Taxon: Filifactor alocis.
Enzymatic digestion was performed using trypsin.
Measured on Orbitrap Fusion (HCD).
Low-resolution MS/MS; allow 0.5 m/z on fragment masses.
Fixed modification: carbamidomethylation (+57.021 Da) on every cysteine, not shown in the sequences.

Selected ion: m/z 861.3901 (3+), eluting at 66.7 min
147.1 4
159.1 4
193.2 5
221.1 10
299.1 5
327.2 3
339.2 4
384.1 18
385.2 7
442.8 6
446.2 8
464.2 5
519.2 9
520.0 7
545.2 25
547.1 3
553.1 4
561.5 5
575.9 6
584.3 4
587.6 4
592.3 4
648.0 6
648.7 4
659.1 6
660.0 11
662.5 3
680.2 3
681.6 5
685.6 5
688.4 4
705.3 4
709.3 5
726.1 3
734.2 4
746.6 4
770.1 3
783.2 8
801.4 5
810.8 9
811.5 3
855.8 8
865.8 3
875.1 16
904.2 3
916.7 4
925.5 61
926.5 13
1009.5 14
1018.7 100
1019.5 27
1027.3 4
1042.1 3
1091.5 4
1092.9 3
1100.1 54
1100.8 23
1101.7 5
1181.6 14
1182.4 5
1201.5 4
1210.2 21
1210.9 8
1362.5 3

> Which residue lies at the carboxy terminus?
K (lysine).

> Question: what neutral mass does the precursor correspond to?
The m/z less the proton mass (1.00728), all multiplied by 3, is 2581.148 Da.

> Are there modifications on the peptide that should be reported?
Nope.

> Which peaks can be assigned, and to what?
147.1 is y1 +K; 464.2 is y4 +SMV; 592.3 is y5 +Q; 746.6 is y12(2+); 810.8 is y13(2+) +Q; 875.1 is y14(2+) +E; 925.5 is y15(2+) +T; 1018.7 is y16(2+) +W; 1100.1 is y17(2+) +Y; 1181.6 is y18(2+) +Y; 1210.2 is y19(2+) +G; 221.1 is b2 +YG; 384.1 is b3 +Y; 547.1 is b4 +Y; 1091.5 is b8; 660.0 is b10(2+) +EV; 446.2 is y4-18; 1009.5 is y16-18(2+); 193.2 is a2; 519.2 is a4; 855.8 is prec-18(3+); 159.1 is immonium W

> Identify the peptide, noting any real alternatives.
YGYYWTEQEVEERQEQSMVK 99%

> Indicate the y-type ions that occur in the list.
y1, y4, y5, y12, y13, y14, y15, y16, y17, y18 and y19.

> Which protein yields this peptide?
Glutamate dehydrogenase (gluD, D6GU59), residues 366 to 385.

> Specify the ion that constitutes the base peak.
Identity of m/z 1018.7: y16(2+) - the last 16 residues (WTEQEVEERQEQSMVK), charge 2+.

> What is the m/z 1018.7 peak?
The ion y16(2+) accounts for m/z 1018.7: the last 16 residues (WTEQEVEERQEQSMVK), charge 2+.